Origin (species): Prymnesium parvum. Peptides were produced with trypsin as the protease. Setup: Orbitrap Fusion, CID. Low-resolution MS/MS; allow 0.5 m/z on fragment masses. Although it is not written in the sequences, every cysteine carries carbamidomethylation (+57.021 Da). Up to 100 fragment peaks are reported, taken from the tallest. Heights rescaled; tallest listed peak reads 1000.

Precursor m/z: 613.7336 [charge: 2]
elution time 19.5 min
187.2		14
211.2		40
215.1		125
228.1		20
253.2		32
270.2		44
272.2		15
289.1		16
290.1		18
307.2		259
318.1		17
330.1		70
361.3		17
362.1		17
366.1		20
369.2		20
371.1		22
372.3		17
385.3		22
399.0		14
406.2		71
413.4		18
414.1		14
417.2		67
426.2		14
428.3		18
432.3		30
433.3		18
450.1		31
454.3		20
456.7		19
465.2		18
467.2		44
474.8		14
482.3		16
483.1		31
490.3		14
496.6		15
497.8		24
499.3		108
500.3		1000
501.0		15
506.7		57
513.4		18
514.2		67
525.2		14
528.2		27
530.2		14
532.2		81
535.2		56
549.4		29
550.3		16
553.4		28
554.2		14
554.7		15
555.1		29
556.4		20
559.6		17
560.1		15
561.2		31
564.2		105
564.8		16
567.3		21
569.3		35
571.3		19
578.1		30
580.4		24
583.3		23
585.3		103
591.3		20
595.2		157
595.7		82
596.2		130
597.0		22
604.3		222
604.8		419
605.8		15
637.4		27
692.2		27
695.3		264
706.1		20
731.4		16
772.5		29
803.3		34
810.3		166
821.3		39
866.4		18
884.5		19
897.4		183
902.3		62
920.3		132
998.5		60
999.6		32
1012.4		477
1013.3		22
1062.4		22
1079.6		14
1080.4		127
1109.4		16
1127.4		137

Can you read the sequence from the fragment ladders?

Precursor m/z 613.7336, charge 2+, neutral mass 1225.453 Da.

y-ion ladder, read starting at the C-terminus, from H2O plus a proton (19.018):
y2 307.2: +288.2 = a mass that would fit C(+57.02) + K/Q
y3 406.2: +99.0 = V
y4 535.2: +129.0 = E
y5 695.3: +160.1 = C(+57.02)
y6 810.3: +115.0 = D
y7 897.4: +87.1 = S
y8 1012.4: +115.0 = D
y9 1127.4: +115.0 = D
The whole peptide (MH+) lies 99.1 above the last y ion, matching V

We read the b series from the N-terminus, starting from a proton (1.007):
b2 215.1: +214.1 = a mass that would fit D + V, or L/I + T
b3 330.1: +115.0 = D
b4 417.2: +87.1 = S
b5 532.2: +115.0 = D
b6 692.2: +160.0 = C(+57.02)
b7 821.3: +129.1 = E
b8 920.3: +99.0 = V
b9 1080.4: +160.1 = C(+57.02)
Gap between the last b ion and the whole peptide (MH+, less water): 128.0 = K/Q

The sequence assigned to this spectrum is VDDSDCEVCK, and its computed mass is 1225.459 Da. Telling K from Q takes more than these masses.

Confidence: firm, 99%
Interpreted peaks:
215.1	b2+
307.2	y2+
330.1	b3+
406.2	y3+
417.2	b4+
506.7	y8++
514.2	b5-H2O+
532.2	b5+
535.2	y4+
564.2	y9++
604.8	parent-H2O++
692.2	b6+
695.3	y5+
803.3	b7-H2O+
810.3	y6+
821.3	b7+
897.4	y7+
902.3	b8-H2O+
920.3	b8+
1012.4	y8+
1013.3	y8+ iso1
1062.4	b9-H2O+
1080.4	b9+
1127.4	y9+